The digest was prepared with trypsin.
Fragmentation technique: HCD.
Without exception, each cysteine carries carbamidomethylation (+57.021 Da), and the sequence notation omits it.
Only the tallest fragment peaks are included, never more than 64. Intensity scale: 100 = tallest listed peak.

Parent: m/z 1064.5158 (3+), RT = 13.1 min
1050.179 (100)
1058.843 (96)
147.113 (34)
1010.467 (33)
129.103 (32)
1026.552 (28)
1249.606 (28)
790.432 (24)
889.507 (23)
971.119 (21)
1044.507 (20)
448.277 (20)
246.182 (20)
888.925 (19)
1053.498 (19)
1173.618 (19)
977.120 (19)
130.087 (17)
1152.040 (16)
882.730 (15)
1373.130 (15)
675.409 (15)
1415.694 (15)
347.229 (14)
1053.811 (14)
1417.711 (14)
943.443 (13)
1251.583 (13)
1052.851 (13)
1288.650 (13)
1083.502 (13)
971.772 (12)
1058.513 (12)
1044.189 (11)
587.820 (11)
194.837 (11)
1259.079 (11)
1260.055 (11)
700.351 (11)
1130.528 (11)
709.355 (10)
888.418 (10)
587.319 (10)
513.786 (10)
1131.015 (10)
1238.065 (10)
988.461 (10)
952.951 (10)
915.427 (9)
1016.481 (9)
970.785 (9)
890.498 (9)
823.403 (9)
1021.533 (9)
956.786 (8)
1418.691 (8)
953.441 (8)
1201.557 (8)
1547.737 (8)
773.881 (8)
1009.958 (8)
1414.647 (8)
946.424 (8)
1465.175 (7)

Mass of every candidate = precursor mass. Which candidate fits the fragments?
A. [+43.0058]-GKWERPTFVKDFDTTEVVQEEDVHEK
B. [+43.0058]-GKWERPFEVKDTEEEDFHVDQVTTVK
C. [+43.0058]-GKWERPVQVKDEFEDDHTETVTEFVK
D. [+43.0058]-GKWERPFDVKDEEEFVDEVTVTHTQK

Result: B, [+43.0058]-GKWERPFEVKDTEEEDFHVDQVTTVK.

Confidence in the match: secure
Fragment matches:
precursor-NH3 3+: 1058.843
y(1): 147.113
y(17) 2+: 1010.467
y(1)-H2O: 129.103
y(9): 1026.552
y(7): 790.432
y(8): 889.507
y(4): 448.277
y(2): 246.182
y(15) 2+: 888.925
y(10): 1173.618
y(1)-NH3: 130.087
b(18) 2+: 1152.040
y(6): 675.409
b(11): 1415.694
y(3): 347.229
y(12): 1417.711
b(15)-H2O 2+: 943.443
y(11): 1288.650
b(17) 2+: 1083.502
precursor-H2O 3+: 1058.513
y(10) 2+ 13C: 587.820
b(20) 2+: 1259.079
b(5): 700.351
y(12) 2+: 709.355
y(10) 2+: 587.319
y(9) 2+: 513.786
y(21)-NH3 2+: 1238.065
b(13) 2+: 823.403
b(19) 2+: 1201.557
y(13) 2+: 773.881
b(16) 2+: 1009.958
b(23)-NH3 2+: 1414.647
y(16) 2+: 946.424
b(24)-NH3 2+: 1465.175